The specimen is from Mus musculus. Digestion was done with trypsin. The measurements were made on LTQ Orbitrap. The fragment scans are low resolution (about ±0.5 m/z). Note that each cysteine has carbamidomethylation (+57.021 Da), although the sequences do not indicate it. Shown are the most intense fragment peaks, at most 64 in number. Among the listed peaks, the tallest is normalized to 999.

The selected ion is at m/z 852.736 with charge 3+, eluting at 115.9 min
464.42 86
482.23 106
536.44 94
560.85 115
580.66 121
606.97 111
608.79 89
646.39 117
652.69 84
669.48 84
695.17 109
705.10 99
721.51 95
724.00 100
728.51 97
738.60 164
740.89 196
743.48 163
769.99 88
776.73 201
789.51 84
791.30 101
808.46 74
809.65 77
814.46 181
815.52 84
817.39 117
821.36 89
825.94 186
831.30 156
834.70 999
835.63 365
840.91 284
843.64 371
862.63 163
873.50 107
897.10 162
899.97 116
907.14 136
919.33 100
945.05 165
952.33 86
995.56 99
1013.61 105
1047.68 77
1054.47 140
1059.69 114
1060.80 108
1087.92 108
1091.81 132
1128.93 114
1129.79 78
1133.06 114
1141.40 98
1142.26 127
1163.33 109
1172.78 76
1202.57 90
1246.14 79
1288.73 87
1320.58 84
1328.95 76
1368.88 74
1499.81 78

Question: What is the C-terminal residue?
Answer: Lysine (K)

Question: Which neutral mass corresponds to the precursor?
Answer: 2555.186 Da, i.e. (m/z − 1.00728) × 3.

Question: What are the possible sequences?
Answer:
#1 LCYVALDFEQEMATAASSSSLEK(+6) - almost certain

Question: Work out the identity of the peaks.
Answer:
814.46,y8
743.48,y7
1142.26,y21++
817.39,b7-H2O
482.23,y4
919.33,y17++
536.44,b4
1202.57,b22++
464.42,y4-H2O
815.52,y8 M+1
1499.81,b12
1368.88,b11